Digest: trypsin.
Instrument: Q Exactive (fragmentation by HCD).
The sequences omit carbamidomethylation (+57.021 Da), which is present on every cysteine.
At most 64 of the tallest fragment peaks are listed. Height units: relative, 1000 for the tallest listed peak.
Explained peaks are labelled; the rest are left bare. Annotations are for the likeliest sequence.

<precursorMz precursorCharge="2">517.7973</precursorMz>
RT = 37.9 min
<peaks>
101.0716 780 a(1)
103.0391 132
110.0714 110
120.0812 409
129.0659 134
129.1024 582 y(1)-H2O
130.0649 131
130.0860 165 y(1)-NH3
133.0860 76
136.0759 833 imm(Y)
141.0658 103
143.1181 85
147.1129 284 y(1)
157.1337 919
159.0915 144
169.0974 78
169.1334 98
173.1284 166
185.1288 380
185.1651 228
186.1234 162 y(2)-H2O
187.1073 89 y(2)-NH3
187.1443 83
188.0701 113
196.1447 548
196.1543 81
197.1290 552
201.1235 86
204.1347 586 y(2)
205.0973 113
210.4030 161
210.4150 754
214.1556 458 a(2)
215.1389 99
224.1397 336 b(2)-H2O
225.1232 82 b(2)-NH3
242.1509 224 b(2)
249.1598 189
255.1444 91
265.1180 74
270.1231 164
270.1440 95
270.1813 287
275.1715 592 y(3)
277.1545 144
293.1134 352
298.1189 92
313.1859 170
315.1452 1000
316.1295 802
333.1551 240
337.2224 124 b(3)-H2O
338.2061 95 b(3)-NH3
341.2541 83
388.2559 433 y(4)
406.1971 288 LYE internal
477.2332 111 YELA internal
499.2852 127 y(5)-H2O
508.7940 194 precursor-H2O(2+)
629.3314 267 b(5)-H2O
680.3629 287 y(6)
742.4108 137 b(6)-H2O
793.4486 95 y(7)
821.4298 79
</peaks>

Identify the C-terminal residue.
The residue is lysine (K).

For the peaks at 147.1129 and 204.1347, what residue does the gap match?
It works out to 57.0218, which fits glycine (G) (residue mass 57.0215).

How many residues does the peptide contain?
9 residues long.

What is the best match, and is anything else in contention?
QLLYELAGK, probability 0.99